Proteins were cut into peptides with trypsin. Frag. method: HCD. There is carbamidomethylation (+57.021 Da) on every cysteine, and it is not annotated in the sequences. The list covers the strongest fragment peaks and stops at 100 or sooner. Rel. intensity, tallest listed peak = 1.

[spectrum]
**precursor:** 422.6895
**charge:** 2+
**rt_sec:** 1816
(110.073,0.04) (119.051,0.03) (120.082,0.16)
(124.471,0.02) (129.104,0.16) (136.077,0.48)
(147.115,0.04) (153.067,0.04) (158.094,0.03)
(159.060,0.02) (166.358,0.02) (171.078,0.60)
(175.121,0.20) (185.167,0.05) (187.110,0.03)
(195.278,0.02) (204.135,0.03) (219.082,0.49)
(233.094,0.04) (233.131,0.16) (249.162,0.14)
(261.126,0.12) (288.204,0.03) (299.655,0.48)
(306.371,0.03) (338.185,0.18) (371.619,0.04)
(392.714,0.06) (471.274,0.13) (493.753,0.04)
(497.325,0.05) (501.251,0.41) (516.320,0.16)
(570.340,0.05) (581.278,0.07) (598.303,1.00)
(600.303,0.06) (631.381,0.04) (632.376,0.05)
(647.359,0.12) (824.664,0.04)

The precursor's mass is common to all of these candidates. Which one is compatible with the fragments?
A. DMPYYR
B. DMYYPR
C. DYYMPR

Select A (DMPYYR).

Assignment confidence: 0.95
Peak annotations:
- 175.121: y1
- 338.185: y2
- 501.251: y3
- 598.303: y4
- 299.655: y4(2+)
- 158.094: y1-NH3
- 581.278: y4-NH3
- 219.082: a2
- 233.131: internal PY-CO
- 261.126: internal PY
- 136.077: imm. Y